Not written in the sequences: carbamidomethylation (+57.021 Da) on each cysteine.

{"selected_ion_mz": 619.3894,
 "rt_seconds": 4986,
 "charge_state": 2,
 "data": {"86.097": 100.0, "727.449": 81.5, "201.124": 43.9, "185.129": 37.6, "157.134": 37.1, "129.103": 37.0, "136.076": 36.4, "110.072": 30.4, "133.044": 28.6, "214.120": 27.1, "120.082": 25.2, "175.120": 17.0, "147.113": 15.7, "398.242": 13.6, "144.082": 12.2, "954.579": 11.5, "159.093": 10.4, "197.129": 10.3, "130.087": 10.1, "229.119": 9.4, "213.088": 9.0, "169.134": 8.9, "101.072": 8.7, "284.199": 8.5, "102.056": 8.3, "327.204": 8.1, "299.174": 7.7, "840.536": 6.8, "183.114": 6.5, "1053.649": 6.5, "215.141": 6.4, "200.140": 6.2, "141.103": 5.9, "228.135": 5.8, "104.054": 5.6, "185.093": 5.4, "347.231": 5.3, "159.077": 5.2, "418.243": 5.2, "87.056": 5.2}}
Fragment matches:
y1+: 175.120
y4+: 418.243
y7+: 727.449
y8+: 840.536
y9+: 954.579
y10+: 1053.649
b2+: 185.129
b3+: 284.199
b4+: 398.242
a2+: 157.134
int PV-CO: 169.134
int LS-H2O: 183.114
int PV: 197.129
int NI-CO: 200.140
int LS: 201.124
int VN: 214.120
int NI: 228.135
int IVN: 327.204
imm L/I: 86.097
imm N: 87.056
Peptide: AIVNIPVLSVGR (near certain, 99%)
Modified residues: none; Order taken from the database: A1-I2, P6-L8, S9-G11

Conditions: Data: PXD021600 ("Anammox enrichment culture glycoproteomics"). Species listed for the study: Candidatus Kuenenia stuttgartensis and Candidatus Brocadia sapporoensis. Recorded for this sample: material: enrichment culture biomass. Proteins were proteolysed with trypsin. Peptides were fragmented with HCD and the spectra were recorded on Q Exactive.